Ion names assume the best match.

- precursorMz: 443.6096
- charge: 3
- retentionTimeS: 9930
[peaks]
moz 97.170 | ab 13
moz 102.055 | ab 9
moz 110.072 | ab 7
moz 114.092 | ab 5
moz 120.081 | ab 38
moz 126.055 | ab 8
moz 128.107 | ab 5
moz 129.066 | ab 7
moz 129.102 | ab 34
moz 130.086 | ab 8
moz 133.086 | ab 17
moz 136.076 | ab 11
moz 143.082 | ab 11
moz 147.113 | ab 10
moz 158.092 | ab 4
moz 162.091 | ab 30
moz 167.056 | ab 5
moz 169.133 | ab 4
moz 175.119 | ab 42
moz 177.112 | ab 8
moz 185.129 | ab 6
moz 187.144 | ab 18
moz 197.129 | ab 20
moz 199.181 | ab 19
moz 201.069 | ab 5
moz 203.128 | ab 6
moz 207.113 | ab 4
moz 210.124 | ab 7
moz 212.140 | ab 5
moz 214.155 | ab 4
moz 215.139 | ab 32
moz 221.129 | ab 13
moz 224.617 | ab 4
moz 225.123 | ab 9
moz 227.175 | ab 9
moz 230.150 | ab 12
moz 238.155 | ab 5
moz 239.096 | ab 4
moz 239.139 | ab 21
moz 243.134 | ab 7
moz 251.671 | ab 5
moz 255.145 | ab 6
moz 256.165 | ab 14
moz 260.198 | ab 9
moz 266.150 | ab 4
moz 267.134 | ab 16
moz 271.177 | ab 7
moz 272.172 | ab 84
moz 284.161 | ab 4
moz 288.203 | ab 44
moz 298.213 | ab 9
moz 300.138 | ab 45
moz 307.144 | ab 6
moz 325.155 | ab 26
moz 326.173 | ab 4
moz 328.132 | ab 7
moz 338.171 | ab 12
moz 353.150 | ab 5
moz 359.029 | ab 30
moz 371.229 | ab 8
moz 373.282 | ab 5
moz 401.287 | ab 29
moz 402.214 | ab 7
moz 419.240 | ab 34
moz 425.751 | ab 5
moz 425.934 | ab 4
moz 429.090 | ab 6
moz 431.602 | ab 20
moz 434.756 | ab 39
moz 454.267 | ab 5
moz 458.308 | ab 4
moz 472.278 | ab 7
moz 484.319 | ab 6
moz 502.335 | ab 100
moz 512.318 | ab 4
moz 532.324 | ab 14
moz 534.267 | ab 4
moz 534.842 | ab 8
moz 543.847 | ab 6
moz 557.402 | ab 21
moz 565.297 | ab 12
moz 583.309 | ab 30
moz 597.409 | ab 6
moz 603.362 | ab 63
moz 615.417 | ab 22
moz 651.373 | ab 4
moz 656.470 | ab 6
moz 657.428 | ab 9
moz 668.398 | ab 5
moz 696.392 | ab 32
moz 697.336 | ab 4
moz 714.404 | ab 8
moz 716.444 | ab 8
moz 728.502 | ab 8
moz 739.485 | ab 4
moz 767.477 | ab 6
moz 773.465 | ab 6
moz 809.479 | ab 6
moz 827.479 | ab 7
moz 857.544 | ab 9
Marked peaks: 102.055 -> a1; 158.092 -> y1-NH3; 175.119 -> y1; 215.139 -> a2; 225.123 -> b2-H2O; 243.134 -> b2; 251.671 -> y4 2+; 271.177 -> y2-NH3; 288.203 -> y2; 326.173 -> b3-H2O; 371.229 -> internal KEL; 401.287 -> y3; 454.267 -> b4-H2O; 472.278 -> b4; 484.319 -> y4-H2O; 502.335 -> y4; 534.842 -> y9-H2O 2+; 543.847 -> y9 2+; 583.309 -> b5-H2O; 597.409 -> y5-H2O; 615.417 -> y5; 696.392 -> b6-H2O; 714.404 -> b6; 728.502 -> y6; 809.479 -> b7-H2O; 827.479 -> b7; 857.544 -> y7
Sequence: EITKELLTIIR
Estimated probability: 99%
Mods: none | Elemental formula: C60H109N15O18 | Calculated monoisotopic mass: 1327.8075 Da | Precursor mass error: -0.4 ppm | Explained intensity: 33% | Bond coverage: 8 of 10 | From protein: GH01576p (msk, Q86NK4) | Residues: 543-553 | Organism: Drosophila melanogaster | Neutral mass: 1327.807 Da

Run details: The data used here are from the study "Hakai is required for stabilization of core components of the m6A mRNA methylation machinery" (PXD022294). Sample source (organism): Drosophila melanogaster. Experimental condition: strain: S2R+; material: cells; genotype: control knockdown (lacZ dsRNA). Proteins were digested with trypsin. Run on Q Exactive Plus, fragmented with HCD.